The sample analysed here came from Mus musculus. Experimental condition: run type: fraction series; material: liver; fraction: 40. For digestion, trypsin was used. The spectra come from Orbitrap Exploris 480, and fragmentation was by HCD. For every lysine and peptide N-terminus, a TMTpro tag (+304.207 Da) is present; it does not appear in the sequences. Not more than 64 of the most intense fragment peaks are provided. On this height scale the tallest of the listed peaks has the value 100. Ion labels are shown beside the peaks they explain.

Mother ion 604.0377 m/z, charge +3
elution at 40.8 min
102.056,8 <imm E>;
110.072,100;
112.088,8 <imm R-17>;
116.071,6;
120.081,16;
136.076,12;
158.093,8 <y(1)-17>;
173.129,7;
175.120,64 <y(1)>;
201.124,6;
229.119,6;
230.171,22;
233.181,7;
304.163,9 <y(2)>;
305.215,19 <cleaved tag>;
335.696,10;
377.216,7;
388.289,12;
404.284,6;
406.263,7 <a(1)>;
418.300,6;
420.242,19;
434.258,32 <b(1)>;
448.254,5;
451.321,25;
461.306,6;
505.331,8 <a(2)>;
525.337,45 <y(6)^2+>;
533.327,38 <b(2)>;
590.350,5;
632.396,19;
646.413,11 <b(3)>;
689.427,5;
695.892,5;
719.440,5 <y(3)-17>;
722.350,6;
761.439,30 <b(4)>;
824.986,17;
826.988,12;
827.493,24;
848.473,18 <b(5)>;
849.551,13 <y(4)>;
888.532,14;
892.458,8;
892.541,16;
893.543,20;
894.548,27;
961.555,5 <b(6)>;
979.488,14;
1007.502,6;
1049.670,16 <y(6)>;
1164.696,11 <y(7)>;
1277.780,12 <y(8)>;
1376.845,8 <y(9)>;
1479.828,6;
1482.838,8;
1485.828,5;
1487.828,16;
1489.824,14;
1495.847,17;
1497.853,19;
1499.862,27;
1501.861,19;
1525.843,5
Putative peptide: EVIDSIIKER
Estimated probability: 99%
Modified residues: only the fixed ones; Calculated mass: 1809.0857 Da; Error: +3.1 ppm; Matched intensity: 38%; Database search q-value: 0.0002; Protein match: Histidine ammonia-lyase (Hal, P35492)